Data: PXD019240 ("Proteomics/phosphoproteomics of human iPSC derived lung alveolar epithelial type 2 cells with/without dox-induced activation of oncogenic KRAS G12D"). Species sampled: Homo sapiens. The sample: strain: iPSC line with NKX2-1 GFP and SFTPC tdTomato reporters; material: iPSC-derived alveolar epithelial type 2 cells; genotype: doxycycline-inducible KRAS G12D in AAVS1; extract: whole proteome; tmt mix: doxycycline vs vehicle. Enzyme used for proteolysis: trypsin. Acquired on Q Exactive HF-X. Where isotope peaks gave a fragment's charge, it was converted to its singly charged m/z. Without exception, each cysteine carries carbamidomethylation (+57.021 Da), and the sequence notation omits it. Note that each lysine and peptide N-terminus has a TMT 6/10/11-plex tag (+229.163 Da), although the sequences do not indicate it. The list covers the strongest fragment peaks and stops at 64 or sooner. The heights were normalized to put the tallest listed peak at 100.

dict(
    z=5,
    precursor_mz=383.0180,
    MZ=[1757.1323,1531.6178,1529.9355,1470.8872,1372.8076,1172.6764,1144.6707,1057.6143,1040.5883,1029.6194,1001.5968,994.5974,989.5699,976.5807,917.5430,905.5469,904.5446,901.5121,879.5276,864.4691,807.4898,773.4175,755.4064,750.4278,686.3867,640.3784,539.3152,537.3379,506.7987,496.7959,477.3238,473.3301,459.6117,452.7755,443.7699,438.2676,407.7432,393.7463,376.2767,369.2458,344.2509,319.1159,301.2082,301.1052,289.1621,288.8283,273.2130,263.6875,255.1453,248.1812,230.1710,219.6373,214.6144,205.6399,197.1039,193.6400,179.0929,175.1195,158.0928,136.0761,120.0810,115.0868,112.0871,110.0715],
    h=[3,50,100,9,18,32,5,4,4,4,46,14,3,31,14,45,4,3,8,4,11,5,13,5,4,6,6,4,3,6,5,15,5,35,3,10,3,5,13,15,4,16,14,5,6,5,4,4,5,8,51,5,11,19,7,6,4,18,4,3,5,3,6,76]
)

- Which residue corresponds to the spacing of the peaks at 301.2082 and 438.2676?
  The separation is 137.0594, consistent with histidine (H) at residue mass 137.0589.

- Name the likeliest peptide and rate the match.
  AHTFSHPPSSTKR, 0.99

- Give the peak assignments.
  110.0715 = imm(H), 112.0871 = imm(R-17), 120.0810 = imm(F), 158.0928 = y1-17, 175.1195 = y1, 219.6373 = b2^2, 230.1710 = whole tag, 273.2130 = a1, 301.2082 = b1, 438.2676 = b2, 443.7699 = y6-18^2, 452.7755 = y6^2, 539.3152 = b3, 686.3867 = b4, 755.4064 = b5-18, 773.4175 = b5, 807.4898 = y5, 904.5446 = y6, 1001.5968 = y7

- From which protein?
  TBC1 domain family member 4 (TBC1D4, O60343), residues 640 to 652.